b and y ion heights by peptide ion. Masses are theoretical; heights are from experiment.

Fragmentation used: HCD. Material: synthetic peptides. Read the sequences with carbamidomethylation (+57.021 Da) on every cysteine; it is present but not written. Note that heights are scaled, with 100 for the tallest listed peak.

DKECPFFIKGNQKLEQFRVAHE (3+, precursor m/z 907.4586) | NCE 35
148.060 = 9 = y1
244.129 = 54 = b2
267.105 = 6 = b4 2+
285.119 = 56 = y2
356.156 = 23 = y3
373.172 = 73 = b3
455.225 = 7 = y4
533.202 = 37 = b4
611.326 = 25 = y5
758.394 = 30 = y6
777.324 = 7 = b6
842.450 = 35 = y14 2+
886.453 = 100 = y7
898.992 = 24 = y15 2+
924.392 = 8 = b7
972.526 = 20 = y16 2+
1015.496 = 55 = y8
1037.476 = 11 = b8
1046.060 = 12 = y17 2+
1094.587 = 58 = y18 2+
1128.580 = 62 = y9
1174.602 = 15 = y19 2+
1239.123 = 8 = y20 2+
1256.675 = 21 = y10
1555.798 = 17 = y13

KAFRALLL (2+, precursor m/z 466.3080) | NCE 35
132.102 = 100 = y1
245.186 = 30 = y2
344.219 = 24 = b6 2+
400.761 = 8 = b7 2+
503.309 = 17 = b4
574.346 = 20 = b5
687.430 = 43 = b6
732.477 = 29 = y6
800.514 = 12 = b7
803.514 = 91 = y7

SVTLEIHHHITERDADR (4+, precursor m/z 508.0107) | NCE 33
175.119 = 28 = y1
187.108 = 18 = b2
288.155 = 5 = b3
361.183 = 9 = y3
417.206 = 8 = y10 3+
431.704 = 5 = y7 2+
462.892 = 25 = y11 3+
476.210 = 7 = y4
488.246 = 10 = y8 2+
500.587 = 15 = y12 3+
543.601 = 22 = y13 3+
556.776 = 22 = y9 2+
581.296 = 33 = y14 3+
614.978 = 100 = y15 3+
625.305 = 56 = y10 2+
693.835 = 43 = y11 2+
750.377 = 15 = y12 2+
814.898 = 25 = y13 2+

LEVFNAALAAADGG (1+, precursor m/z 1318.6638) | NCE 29
243.134 = 18 = b2
248.088 = 6 = y3
319.125 = 7 = y4
342.202 = 26 = b3
390.162 = 10 = y5
461.199 = 11 = y6
489.271 = 13 = b4
574.283 = 23 = y7
603.314 = 12 = b5
645.320 = 18 = y8
674.351 = 56 = b6
716.357 = 5 = y9
745.388 = 100 = b7
858.472 = 60 = b8
929.509 = 68 = b9
977.469 = 4 = y11
1000.546 = 45 = b10
1071.583 = 16 = b11
1186.610 = 5 = b12
1243.632 = 2 = b13

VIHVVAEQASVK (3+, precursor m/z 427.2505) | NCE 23
147.113 = 21 = y1
167.110 = 1 = y3 2+
202.629 = 3 = y4 2+
213.160 = 5 = b2
225.147 = 3 = b4 2+
246.181 = 13 = y2
266.658 = 14 = y5 2+
274.681 = 17 = b5 2+
310.200 = 14 = b6 2+
331.179 = 6 = y6 2+
333.213 = 38 = y3
350.219 = 31 = b3
366.698 = 9 = y7 2+
374.721 = 31 = b7 2+
404.250 = 100 = y4
416.232 = 6 = y8 2+
438.751 = 17 = b8 2+
449.287 = 54 = b4
465.766 = 1 = y9 2+
474.269 = 3 = b9 2+
517.785 = 1 = b10 2+
532.309 = 67 = y5
534.296 = 14 = y10 2+
548.355 = 50 = b5
590.838 = 17 = y11 2+
619.393 = 49 = b6
661.352 = 24 = y6
732.389 = 21 = y7
748.435 = 24 = b7
831.457 = 2 = y8
876.494 = 3 = b8
930.525 = 2 = y9
1034.563 = 1 = b10

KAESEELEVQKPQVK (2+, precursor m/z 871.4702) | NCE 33
147.113 = 17 = y1
471.293 = 100 = y4
599.388 = 25 = y5
727.446 = 22 = y6
787.383 = 26 = b7
798.417 = 16 = b14 2+
826.515 = 16 = y7
916.426 = 26 = b8
955.557 = 26 = y8
1015.494 = 34 = b9
1068.641 = 18 = y9
1143.553 = 31 = b10
1197.684 = 16 = y10
1271.648 = 44 = b11